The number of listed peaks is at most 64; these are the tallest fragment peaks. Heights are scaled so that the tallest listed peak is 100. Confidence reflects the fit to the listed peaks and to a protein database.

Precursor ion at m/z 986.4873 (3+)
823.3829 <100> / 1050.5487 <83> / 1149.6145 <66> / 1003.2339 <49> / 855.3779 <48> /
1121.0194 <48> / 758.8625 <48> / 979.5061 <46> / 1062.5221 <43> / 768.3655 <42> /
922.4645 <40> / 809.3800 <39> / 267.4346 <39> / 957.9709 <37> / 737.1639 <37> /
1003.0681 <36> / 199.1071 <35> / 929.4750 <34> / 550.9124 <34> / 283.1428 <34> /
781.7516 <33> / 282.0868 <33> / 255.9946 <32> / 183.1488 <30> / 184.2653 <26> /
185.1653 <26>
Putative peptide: M[+15.9949]GSNM[+15.9949]VEHLLELGHEVVAFDLSAEAVK
Assignment confidence: 60%
Other contenders: something unlisted, probability 40%
Observed mass: 2956.440 Da
Assignments:
823.3829 <100> [unassigned] / 1050.5487 <83> [y10] / 1149.6145 <66> [y11] / 1003.2339 <49> [unassigned] / 855.3779 <48> [b15^2] /
1121.0194 <48> [b20^2] / 758.8625 <48> [unassigned] / 979.5061 <46> [y9] / 1062.5221 <43> [unassigned] / 768.3655 <42> [unassigned] /
922.4645 <40> [unassigned] / 809.3800 <39> [unassigned] / 267.4346 <39> [unassigned] / 957.9709 <37> [unassigned] / 737.1639 <37> [unassigned] /
1003.0681 <36> [unassigned] / 199.1071 <35> [unassigned] / 929.4750 <34> [unassigned] / 550.9124 <34> [unassigned] / 283.1428 <34> [unassigned] /
781.7516 <33> [unassigned] / 282.0868 <33> [unassigned] / 255.9946 <32> [unassigned] / 183.1488 <30> [unassigned] / 184.2653 <26> [unassigned] /
185.1653 <26> [unassigned]

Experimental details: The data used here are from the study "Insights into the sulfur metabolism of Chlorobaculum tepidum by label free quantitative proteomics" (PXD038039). The sample was taken from Chlorobaculum tepidum TLS. The sample: material: whole cell lysate; time: 40 hours post incubation. Protease: trypsin. Fragmented using HCD.